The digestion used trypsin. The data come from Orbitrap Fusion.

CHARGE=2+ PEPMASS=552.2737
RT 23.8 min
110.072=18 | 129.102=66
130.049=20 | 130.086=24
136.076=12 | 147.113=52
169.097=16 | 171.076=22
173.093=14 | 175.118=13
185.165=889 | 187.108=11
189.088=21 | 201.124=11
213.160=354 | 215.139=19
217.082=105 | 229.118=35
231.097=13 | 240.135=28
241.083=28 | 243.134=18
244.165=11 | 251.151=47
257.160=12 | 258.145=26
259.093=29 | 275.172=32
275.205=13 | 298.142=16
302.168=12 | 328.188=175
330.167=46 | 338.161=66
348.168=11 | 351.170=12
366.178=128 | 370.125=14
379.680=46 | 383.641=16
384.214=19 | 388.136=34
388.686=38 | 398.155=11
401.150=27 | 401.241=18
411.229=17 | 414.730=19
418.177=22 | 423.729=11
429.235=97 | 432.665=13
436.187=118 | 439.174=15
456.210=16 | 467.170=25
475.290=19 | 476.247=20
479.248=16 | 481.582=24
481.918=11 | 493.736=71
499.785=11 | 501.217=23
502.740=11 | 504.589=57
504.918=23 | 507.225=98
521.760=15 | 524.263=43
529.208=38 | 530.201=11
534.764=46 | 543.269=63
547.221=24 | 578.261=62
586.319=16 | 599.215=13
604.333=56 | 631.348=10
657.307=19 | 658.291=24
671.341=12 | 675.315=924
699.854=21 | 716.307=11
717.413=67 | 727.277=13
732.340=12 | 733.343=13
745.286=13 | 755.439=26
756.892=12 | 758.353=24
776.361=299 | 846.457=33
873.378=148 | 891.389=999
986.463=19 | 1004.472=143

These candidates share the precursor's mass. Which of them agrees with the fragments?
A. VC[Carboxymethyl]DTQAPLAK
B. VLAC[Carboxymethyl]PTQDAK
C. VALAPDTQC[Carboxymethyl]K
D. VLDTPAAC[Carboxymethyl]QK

VLDTPAAC[Carboxymethyl]QK (D). Series b and y, matched ions: 3 for A, 6 for B, 4 for C and 15 for D.

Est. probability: 0.99
Ions assigned:
y1-H2O: 129.102
y1-NH3: 130.086
y1: 147.113
internal-PA: 169.097
a2: 185.165
internal-DT-CO: 189.088
internal-LD-CO: 201.124
b2: 213.160
internal-DT: 217.082
internal-LD: 229.118
internal-PAA: 240.135
y2-H2O: 257.160
y2-NH3: 258.145
y2: 275.172
b3: 328.188
internal-LDT: 330.167
y6 2+: 338.161
y7-H2O 2+: 379.680
y7 2+: 388.686
internal-PAAC[Carboxymethyl]: 401.150
a4: 401.241
b4-H2O: 411.229
y3-H2O: 418.177
b4: 429.235
y3: 436.187
y9-H2O 2+: 493.736
y9 2+: 502.740
y4: 507.225
internal-PAAC[Carboxymethyl]Q: 529.208
prec-H2O 2+: 543.269
y5: 578.261
y6-NH3: 658.291
y6: 675.315
y7-H2O: 758.353
y7: 776.361
y8-H2O: 873.378
y8: 891.389
y9-H2O: 986.463
y9: 1004.472